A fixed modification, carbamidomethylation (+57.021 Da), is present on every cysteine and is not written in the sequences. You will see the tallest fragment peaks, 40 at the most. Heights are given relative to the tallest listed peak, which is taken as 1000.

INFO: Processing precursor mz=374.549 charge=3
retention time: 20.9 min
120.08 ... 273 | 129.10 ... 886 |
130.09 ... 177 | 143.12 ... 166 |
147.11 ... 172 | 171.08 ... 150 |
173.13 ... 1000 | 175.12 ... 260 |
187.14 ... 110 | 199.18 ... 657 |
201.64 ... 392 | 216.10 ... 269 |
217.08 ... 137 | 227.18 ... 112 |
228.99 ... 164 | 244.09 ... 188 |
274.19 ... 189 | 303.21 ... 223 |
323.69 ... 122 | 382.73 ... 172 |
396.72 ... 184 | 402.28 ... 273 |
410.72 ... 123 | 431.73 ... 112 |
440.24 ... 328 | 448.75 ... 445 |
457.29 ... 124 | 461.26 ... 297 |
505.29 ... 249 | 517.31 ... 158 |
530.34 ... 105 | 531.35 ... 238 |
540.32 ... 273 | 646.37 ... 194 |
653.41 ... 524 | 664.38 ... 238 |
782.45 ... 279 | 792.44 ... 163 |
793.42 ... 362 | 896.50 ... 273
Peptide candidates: {"SIKEFDVRK": "99%"}
PTMs: none
Calculated mass: 1120.6241 Da
Matched intensity: 44%
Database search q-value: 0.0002
Measured neutral mass: 1120.625 Da
Residues the ladder does not order: S1-I2
Fragment assignments:
173.13  a2
129.10  y1-H2O
201.64  y3 2+
793.42  y6
461.26  y7 2+
402.28  y3
120.08  Imm-F
664.38  y5
303.21  y2
646.37  y5-H2O
130.09  y1-NH3
147.11  y1
517.31  y4
323.69  y5-H2O 2+

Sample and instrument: Experimental condition: organism: Metallosphaera javensis; material: whole cells; treatment: none (host monoculture). Proteins were cut into peptides with trypsin. Fragment spectra were generated by HCD and measured on Orbitrap Exploris 480.